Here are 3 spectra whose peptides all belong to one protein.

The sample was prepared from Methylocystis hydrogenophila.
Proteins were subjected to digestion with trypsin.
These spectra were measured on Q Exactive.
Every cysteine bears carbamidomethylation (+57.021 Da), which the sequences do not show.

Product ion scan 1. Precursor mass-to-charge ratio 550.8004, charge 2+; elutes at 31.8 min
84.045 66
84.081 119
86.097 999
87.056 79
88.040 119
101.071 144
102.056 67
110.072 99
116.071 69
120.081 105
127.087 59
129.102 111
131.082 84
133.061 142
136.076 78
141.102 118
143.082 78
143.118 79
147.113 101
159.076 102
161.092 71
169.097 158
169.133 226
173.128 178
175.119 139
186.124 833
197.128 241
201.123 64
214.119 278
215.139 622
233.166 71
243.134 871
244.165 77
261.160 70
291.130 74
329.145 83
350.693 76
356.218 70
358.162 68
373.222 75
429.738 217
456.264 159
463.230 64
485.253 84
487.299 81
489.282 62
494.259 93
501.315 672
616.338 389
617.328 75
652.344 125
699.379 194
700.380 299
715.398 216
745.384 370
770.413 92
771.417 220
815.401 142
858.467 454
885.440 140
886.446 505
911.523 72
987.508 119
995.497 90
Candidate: LEIEDPTRK
Reliability: firm, 99%
Ions assigned: 86.10 (Imm-L/I), 243.13 (b2), 501.32 (y4), 215.14 (a2), 858.47 (y7), 616.34 (y5), 745.38 (y6), 429.74 (y7++), 88.04 (Imm-D), 987.51 (y8), 84.08 (Imm-K-NH3), 129.10 (y1-H2O), 147.11 (y1), 494.26 (y8++), 356.22 (b3), 358.16 (IED internal), 102.06 (Imm-E), 84.05 (Imm-E-H2O)

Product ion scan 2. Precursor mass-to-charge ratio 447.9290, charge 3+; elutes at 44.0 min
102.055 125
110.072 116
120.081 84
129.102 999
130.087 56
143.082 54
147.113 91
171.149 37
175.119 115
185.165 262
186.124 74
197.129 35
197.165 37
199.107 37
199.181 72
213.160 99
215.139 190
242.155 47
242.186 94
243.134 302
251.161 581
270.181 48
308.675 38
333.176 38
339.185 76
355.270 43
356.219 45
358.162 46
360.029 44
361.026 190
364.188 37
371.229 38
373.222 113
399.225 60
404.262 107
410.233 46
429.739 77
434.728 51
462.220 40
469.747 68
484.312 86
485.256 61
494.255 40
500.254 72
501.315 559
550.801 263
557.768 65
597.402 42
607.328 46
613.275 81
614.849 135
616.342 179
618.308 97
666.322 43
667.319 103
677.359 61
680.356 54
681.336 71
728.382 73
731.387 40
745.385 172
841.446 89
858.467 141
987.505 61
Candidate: LKLEIEDPTRK
Reliability: firm, 99%
Ions assigned: 129.10 (y1-H2O), 251.16 (y4++), 501.32 (y4), 243.13 (LE internal), 550.80 (y9++), 215.14 (LE-CO internal), 616.34 (y5), 745.39 (y6), 858.47 (y7), 614.85 (y10++), 102.06 (Imm-E), 404.26 (y3), 242.19 (b2), 147.11 (y1), 841.45 (y7-NH3), 484.31 (b4), 429.74 (y7++), 987.51 (y8), 485.26 (y8-H2O++), 130.09 (y1-NH3), 242.16 (y4-H2O++), 410.23 (y10+++), 358.16 (IED internal), 356.22 (LEI internal), 355.27 (b3), 597.40 (b5), 494.26 (y8++), 371.23 (KLE internal), 308.68 (y5++), 199.11 (PT internal), 364.19 (y6-H2O++)

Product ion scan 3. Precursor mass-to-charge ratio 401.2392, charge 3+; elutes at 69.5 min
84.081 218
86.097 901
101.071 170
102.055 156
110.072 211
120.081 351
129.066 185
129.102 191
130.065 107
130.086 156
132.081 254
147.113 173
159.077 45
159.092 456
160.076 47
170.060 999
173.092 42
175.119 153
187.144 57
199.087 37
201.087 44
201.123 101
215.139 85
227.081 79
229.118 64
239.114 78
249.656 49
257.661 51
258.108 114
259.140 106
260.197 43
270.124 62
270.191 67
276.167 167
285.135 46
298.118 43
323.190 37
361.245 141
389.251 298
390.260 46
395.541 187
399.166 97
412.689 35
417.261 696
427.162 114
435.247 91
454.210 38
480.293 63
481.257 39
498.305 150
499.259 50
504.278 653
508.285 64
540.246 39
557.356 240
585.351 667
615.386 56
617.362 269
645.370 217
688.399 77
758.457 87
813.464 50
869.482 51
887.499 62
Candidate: RIFPALDITR
Reliability: firm, 99%
Ions assigned: 86.10 (Imm-L/I), 417.26 (b3), 585.35 (b5), 504.28 (y4), 120.08 (Imm-F), 389.25 (y3), 617.36 (y5), 557.36 (a5), 276.17 (y2), 175.12 (y1), 259.14 (y2-NH3), 201.12 (LD-CO internal), 215.14 (IT internal), 688.40 (y6), 270.19 (b2), 229.12 (LD internal), 187.14 (IT-CO internal), 257.66 (b4++), 813.46 (b7)
Likely also present: WGAEIFHTLK [z=3] - 147.11 (y1), 260.20 (y2), 361.25 (y3), 498.31 (y4), 645.37 (y5), 758.46 (y6), 887.50 (y7)

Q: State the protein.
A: Transcription termination factor Rho (rho, A0A3G8M792, Methylocystis rosea).

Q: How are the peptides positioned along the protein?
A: LKLEIEDPTRK (148-158), LEIEDPTRK (150-158), RIFPALDITR (356-365).

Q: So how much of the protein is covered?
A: The peptides cover 21 of the 421 residues, i.e. 5%.